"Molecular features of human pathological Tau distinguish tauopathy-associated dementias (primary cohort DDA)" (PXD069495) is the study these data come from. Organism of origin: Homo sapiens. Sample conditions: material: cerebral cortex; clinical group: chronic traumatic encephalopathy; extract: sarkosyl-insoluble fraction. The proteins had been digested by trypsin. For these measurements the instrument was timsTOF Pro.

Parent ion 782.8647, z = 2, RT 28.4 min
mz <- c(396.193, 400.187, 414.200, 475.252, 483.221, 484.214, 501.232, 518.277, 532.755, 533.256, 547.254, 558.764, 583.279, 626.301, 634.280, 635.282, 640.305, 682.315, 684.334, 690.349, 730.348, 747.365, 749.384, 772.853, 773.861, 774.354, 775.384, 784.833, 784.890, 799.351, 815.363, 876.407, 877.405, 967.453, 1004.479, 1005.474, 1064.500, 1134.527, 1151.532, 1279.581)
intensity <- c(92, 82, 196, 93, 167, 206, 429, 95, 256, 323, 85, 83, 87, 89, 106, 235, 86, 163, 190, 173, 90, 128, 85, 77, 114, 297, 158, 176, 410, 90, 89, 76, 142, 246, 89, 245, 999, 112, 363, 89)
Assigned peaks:
y5	583.279
y6	684.334
y7	799.351
y7^2	400.187
y9	967.453
y10	1064.500
y10^2	532.755
y11	1151.532
y12	1279.581
y12^2	640.305
b4	414.200
b5	501.232
y11-NH3	1134.527
y13-NH3^2	682.315
y14-H2O^2	730.348
b4-H2O	396.193
b5-H2O	483.221
parent-H2O^2	773.861
parent-NH3^2	774.354
y10^2+i	533.256
Putative peptide: SPTQSPPADTSFSSR
Confidence in the match: confident, 99%
Competing matches: none
Modifications: none
Molecular formula: C65H101N19O26
Error: -1.1 ppm
Bond coverage: 7 of 14
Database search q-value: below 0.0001
Precursor neutral mass: 1563.715 Da
Order taken from the database: S1-T3, P7-A8, S11-R15